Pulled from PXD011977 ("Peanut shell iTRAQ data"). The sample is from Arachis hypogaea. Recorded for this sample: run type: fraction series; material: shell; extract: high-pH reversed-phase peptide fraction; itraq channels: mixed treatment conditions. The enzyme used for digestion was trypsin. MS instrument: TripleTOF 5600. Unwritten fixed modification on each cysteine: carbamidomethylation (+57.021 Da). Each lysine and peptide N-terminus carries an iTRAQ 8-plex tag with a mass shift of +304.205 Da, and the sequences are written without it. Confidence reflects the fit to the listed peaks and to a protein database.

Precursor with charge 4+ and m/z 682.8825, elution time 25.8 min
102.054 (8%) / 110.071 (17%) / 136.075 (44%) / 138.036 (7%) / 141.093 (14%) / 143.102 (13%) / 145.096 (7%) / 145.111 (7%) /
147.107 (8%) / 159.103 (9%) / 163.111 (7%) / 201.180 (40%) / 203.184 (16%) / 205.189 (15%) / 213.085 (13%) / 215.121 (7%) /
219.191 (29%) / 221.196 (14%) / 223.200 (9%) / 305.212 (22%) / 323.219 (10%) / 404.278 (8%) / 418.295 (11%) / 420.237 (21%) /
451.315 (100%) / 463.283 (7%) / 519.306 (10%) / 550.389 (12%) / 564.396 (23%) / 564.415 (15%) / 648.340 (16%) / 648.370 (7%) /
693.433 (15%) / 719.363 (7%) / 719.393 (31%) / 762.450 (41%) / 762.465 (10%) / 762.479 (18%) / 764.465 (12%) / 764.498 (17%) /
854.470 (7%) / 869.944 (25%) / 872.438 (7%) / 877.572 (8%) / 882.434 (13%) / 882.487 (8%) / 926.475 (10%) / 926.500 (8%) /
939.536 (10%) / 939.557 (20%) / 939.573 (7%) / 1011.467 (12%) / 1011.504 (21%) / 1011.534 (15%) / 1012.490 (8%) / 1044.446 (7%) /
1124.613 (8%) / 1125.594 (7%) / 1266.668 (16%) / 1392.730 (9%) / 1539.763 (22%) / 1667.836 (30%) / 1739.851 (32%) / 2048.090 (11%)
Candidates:
  SKDPN(deam)DGSEQALLAELK, 0.80
Measured neutral mass: 2727.501 Da
Annotated peaks: y1 (451.315) | y2 (564.396) | y3 (693.433) | y4 (764.465) | y5 (877.572) | b3 (939.573) | b6 (1266.668) | b9 (1539.763) | b10 (1667.836) | b11^2 (869.944) | b12^2 (926.475) | b8-18 (1392.730) | imm E (102.054) | intact tag (305.212)